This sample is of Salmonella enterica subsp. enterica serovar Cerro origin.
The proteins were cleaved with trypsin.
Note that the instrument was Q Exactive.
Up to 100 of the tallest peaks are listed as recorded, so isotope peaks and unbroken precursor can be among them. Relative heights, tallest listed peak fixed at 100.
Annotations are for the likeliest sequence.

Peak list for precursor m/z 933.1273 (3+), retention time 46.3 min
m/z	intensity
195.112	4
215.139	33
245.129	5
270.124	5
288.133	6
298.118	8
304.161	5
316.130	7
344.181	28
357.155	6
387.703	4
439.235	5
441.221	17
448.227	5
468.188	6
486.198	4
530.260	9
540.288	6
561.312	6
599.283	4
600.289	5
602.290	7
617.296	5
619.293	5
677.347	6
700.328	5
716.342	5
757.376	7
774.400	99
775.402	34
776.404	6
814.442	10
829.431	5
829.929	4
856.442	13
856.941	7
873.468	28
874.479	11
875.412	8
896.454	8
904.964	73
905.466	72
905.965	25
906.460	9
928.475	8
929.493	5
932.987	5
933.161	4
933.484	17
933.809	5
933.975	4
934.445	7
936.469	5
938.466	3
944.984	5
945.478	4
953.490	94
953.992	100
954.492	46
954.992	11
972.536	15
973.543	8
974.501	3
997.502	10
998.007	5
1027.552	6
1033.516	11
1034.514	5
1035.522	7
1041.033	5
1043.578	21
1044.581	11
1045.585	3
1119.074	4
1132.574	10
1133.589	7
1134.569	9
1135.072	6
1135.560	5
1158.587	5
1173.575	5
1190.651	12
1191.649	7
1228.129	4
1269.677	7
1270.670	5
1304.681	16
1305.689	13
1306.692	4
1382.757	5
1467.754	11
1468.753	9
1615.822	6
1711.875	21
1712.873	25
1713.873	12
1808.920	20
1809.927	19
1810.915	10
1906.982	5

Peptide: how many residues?
The peptide has 24 residues.

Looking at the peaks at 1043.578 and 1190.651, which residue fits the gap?
The gap equals 147.073 and corresponds to phenylalanine (F), which has a residue mass of 147.068.

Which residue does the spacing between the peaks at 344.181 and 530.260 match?
That is a gap of 186.079, so it matches tryptophan (W) (residue mass 186.079).

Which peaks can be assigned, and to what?
y2+ (304.161); y3+ (441.221); y4+ (540.288); y5+ (677.347); y6+ (774.400); y6++ (387.703); y7+ (873.468); y8+ (972.536); y9+ (1043.578); y10+ (1190.651); y11+ (1304.681); y12+ (1467.754); y14+ (1711.875); y14++ (856.442); y15+ (1808.920); y15++ (904.964); y16++ (953.490); y20++ (1134.569); b2+ (215.139); b3+ (344.181); b4+ (530.260); b5+ (617.296); y6-NH3+ (757.376); y15-NH3++ (896.454); y16-NH3++ (944.984); b5-H2O+ (599.283); b6-H2O+ (700.328); int. PP (195.112); int. PF (245.129); int. EW-CO (288.133); int. EW-H2O (298.118); int. EW (316.130); int. PPPF (439.235); int. PHVHE (600.289); int. PPPFYN (716.342); y6+ M+1 (775.402); y6+ M+2 (776.404); y14++ M+1 (856.941); y7+ M+1 (874.479); y15++ M+1 (905.466); y15++ M+2 (905.965); y15++ M+3 (906.460); y16-NH3++ M+1 (945.478); y16++ M+1 (953.992); y16++ M+2 (954.492); y16++ M+3 (954.992); y8+ M+1 (973.543); y9+ M+1 (1044.581); y9+ M+2 (1045.585); y20++ M+1 (1135.072); y10+ M+1 (1191.649); y11+ M+1 (1305.689); y11+ M+2 (1306.692); y12+ M+1 (1468.753); y14+ M+1 (1712.873); y14+ M+2 (1713.873); y15+ M+1 (1809.927); y15+ M+2 (1810.915)

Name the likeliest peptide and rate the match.
TLEWSTSSPPPFYNFAVVPHVHER, 99%

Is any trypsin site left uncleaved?
Count: 0.

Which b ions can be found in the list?
b2, b3, b4 and b5.